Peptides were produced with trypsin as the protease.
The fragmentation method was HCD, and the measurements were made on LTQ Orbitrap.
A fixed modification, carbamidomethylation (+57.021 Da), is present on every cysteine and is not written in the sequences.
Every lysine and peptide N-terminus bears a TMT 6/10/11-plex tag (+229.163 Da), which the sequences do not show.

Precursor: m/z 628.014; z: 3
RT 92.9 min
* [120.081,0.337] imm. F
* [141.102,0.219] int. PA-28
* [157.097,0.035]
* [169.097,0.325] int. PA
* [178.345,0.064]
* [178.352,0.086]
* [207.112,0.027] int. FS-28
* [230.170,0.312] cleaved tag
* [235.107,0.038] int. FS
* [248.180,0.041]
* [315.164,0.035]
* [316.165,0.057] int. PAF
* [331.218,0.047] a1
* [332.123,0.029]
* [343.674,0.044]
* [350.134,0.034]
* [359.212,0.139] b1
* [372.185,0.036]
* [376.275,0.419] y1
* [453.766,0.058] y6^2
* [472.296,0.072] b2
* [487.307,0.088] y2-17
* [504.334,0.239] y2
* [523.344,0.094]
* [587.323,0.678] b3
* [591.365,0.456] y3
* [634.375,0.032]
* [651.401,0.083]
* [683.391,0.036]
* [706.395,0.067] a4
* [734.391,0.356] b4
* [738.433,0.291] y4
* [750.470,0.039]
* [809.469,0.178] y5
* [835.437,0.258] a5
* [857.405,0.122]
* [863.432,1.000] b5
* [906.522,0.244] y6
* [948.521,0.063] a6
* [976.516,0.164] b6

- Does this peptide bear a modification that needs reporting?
  No, there is none to report.

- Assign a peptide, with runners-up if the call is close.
  ELDFEIPAFSQK (99%)

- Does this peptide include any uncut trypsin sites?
  The peptide contains none.

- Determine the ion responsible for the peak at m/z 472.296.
  What appears at m/z 472.296 is b2, namely the first 2 residues (EL), charge 1+.